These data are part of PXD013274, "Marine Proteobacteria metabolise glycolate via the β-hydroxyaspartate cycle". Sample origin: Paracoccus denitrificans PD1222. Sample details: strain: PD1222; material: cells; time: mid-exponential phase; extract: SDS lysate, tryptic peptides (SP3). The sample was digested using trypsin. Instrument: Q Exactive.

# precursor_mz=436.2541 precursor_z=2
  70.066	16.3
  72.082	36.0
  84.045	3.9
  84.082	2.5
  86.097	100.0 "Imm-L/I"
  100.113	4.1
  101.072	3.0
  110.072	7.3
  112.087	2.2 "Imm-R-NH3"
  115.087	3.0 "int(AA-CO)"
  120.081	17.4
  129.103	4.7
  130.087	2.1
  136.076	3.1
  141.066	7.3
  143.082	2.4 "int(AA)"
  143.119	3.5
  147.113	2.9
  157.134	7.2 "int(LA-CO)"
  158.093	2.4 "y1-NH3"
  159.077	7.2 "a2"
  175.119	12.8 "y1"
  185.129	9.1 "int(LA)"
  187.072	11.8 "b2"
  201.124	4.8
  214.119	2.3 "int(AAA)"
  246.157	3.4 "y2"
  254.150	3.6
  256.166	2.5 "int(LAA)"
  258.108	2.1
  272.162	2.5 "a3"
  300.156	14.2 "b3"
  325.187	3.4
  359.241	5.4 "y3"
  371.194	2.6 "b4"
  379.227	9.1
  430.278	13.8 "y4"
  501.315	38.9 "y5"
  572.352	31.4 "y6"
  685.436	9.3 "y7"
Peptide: ADLAAALAR
Certainty: almost certain, 99%
Close rivals: none close
Chemical formula: C37H66N12O12
Explained intensity: 67%
Cleavages seen: 7 of 8
Source protein: Ribonuclease P protein component (rnpA, A1B0E0)
Protein positions: 131-139
Organism: Paracoccus denitrificans
Neutral mass: 870.494 Da
Order not shown by the fragments: A1-D2